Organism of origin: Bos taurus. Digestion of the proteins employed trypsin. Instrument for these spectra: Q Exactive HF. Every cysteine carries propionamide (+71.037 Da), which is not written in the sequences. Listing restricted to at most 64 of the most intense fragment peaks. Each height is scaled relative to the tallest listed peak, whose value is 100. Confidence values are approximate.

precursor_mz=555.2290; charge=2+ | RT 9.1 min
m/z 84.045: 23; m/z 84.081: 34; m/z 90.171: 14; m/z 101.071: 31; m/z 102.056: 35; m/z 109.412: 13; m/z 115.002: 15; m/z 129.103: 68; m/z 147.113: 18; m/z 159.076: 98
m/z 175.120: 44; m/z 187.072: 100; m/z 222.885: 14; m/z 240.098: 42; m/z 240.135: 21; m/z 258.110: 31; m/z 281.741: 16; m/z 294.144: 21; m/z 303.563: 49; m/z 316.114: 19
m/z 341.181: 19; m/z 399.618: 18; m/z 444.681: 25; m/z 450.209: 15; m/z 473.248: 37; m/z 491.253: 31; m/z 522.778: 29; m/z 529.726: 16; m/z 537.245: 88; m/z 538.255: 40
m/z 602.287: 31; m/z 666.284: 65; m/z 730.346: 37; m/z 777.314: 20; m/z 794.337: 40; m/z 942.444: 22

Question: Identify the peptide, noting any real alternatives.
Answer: DAEQESQM[+15.9949]R, 0.99

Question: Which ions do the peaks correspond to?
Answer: {"187.072": "b2", "159.076": "a2", "537.245": "y4", "666.284": "y5", "175.120": "y1", "794.337": "y6", "730.346": "y6-CH4SO", "473.248": "y4-CH4SO", "102.056": "immonium E", "101.071": "immonium Q", "602.287": "y5-CH4SO", "84.045": "immonium E-H2O", "777.314": "y6-NH3", "316.114": "b3", "450.209": "y3"}

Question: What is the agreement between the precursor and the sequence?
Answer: The theoretical value, m/z 555.2300, yields a relative error of -1.9 ppm.

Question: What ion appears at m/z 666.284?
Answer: m/z 666.284 corresponds to y5, i.e. the last 5 residues (ESQMR), charge 1+.

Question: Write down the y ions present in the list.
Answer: y1, y3, y4, y5 and y6.

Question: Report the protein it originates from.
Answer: Guided entry of tail-anchored proteins factor 1 (GET1, Q3SZ26), residues 42 to 50.